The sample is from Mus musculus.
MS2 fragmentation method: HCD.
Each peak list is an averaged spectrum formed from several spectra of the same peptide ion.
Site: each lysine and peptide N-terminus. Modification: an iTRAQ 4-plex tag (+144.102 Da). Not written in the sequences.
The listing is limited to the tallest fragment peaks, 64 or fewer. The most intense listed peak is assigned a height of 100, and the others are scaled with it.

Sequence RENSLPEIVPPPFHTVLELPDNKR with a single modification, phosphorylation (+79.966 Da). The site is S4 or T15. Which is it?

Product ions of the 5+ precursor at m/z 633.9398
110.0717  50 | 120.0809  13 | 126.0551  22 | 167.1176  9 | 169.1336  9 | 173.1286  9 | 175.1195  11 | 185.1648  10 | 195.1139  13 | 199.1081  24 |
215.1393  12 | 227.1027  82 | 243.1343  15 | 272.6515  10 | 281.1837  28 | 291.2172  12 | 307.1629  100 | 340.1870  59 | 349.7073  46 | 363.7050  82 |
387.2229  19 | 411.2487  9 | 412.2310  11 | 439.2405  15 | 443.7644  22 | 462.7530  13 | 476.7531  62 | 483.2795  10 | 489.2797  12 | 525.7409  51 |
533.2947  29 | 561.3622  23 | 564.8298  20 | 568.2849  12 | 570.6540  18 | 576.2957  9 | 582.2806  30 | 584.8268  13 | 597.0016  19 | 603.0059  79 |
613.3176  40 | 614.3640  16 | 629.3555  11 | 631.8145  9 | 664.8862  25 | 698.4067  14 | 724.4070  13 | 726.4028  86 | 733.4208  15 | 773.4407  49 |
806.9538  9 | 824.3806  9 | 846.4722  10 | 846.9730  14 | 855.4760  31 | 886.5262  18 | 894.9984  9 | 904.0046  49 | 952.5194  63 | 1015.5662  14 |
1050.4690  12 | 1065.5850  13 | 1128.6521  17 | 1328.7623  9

It sits on S4: RENS(+79.97)LPEIVPPPFHTVLELPDNKR. The observation of b7++ at 525.7409, y14+++ at 603.0059 and y14++ at 904.0046 is consistent with S4 and inconsistent with T15.

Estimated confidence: confident, 99%
Interpreted peaks: 110.0717 [imm H] | 120.0809 [imm F] | 167.1176 [internal PP-CO] | 175.1195 [y1] | 195.1139 [internal PP] | 199.1081 [internal PE-CO] | 215.1393 [internal EI-CO] | 227.1027 [internal PE] | 243.1343 [internal EI] | 272.6515 [b3++] | 281.1837 [y3++] | 307.1629 [b4-H3PO4++] | 340.1870 [internal LPE] | 363.7050 [b5-H3PO4++] | 387.2229 [y5++] | 439.2405 [internal PPPF] | 443.7644 [y6++] | 476.7531 [b7-H3PO4++] | 489.2797 [y11+++] | 525.7409 [b7++] | 533.2947 [b8-H3PO4++] | 561.3622 [y3] | 564.8298 [y8++] | 570.6540 [y13+++] | 576.2957 [internal PPPFH] | 582.2806 [b8++] | 603.0059 [y14+++] | 614.3640 [y9++] | 631.8145 [b9++] | 664.8862 [y10++] | 724.4070 [y11-H2O++] | 726.4028 [b5-H3PO4] | 733.4208 [y11++] | 773.4407 [y5] | 806.9538 [y12++] | 824.3806 [b5] | 846.4722 [y13-H2O++] | 846.9730 [y13-NH3++] | 855.4760 [y13++] | 886.5262 [y6] | 894.9984 [y14-H2O++] | 904.0046 [y14++] | 1015.5662 [y7] | 1050.4690 [b7] | 1065.5850 [b8-H3PO4] | 1128.6521 [y8] | 1328.7623 [y10]